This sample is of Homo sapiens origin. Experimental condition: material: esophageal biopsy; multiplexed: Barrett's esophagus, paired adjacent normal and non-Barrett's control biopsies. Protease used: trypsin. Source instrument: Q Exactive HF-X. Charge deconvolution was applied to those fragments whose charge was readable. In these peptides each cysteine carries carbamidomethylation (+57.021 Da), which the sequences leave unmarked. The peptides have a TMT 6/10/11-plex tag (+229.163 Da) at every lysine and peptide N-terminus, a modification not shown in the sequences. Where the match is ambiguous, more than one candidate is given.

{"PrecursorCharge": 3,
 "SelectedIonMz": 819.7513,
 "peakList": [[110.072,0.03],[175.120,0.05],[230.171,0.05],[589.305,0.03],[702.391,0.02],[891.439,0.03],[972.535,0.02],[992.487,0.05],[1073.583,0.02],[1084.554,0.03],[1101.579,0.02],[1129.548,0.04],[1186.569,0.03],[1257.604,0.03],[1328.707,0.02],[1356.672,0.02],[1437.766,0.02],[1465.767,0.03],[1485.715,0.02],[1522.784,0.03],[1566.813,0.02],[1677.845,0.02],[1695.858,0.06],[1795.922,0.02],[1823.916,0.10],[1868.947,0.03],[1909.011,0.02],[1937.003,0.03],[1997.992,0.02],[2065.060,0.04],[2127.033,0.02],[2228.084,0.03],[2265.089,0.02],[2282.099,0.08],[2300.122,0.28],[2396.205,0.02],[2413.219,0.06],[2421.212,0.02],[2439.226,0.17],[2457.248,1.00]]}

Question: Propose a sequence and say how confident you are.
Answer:
* TEELNREVAGHTEQLQMSR - almost certain

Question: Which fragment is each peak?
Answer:
2457.248  p
1823.916  b14
1695.858  b13
175.120  y1
230.171  intact tag
992.487  y8
1129.548  y9
2065.060  b16
1937.003  b15
1465.767  b11
1868.947  y16
1084.554  b7-NH3
1257.604  y11
1186.569  y10
589.305  b3
110.072  imm. H
891.439  y7
1328.707  b10
1795.922  a14
1997.992  y17
2127.033  y18
1101.579  b7
1437.766  a11
1909.011  a15
1356.672  y12
1566.813  b12
1073.583  a7
972.535  b6
1485.715  y13
1677.845  b13-H2O
702.391  b4

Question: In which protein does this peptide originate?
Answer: Keratin, type I cytoskeletal 19 (KRT19, P08727), residues 275 to 293.

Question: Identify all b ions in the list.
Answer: b3, b4, b6, b7, b10, b11, b12, b13, b14, b15 and b16.

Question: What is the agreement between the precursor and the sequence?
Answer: +1.6 ppm, based on a calculated m/z of 819.7500.

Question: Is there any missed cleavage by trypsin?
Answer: 1, on the C-terminal side of R6.